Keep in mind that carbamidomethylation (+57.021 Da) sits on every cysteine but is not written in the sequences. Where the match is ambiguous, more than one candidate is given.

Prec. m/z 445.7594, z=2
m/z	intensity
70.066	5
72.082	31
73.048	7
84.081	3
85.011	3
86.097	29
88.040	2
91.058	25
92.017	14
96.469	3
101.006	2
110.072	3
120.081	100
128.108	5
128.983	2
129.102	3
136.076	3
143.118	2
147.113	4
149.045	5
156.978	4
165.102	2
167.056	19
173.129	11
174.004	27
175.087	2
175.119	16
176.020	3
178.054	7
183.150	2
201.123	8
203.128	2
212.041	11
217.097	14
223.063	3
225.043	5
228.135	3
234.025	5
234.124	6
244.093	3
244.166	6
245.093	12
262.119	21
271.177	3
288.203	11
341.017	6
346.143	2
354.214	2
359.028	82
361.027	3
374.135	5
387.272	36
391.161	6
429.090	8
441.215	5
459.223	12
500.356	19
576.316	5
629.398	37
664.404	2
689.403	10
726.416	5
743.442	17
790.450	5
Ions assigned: 175.119 = y1, 288.203 = y2, 387.272 = y3, 500.356 = y4, 629.398 = y5, 743.442 = y6, 262.119 = b2, 391.161 = b3, 271.177 = y2-17, 726.416 = y6-17, 245.093 = b2-17, 374.135 = b3-17, 234.124 = a2, 244.093 = int(NE), 72.082 = imm(V), 86.097 = imm(L/I), 120.081 = imm(F)
Possible peptides:
- FNEIVLR (confidence 0.99)
Molecular formula: C41H67N11O11
Precursor mass error: +2.3 ppm
Backbone bonds with an ion: 6 of 6
From protein: Large ribosomal subunit protein eL18 (WBGene00106753, A0A2A6CC28)
Protein positions: 43-49
Species: Pristionchus pacificus
Measured neutral mass: 889.504 Da

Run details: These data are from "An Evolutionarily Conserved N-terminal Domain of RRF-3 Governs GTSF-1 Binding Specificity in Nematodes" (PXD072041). The study covers Caenorhabditis briggsae and Pristionchus pacificus. The study tests whether the nematode GTSF-1 binds the RNA-dependent RNA polymerase RRF-3, rather than PIWI, across nematode species, and maps the binding domain. Immunoprecipitation with mass spectrometry of GTSF-1 from gravid adult lysates of C. briggsae and P. pacificus was compared with rabbit IgG control pull-downs or gtsf-1 deletion animals, with 4 biological replicates. The proteins had been digested by trypsin. Instrument: Q Exactive Plus (fragmentation by HCD).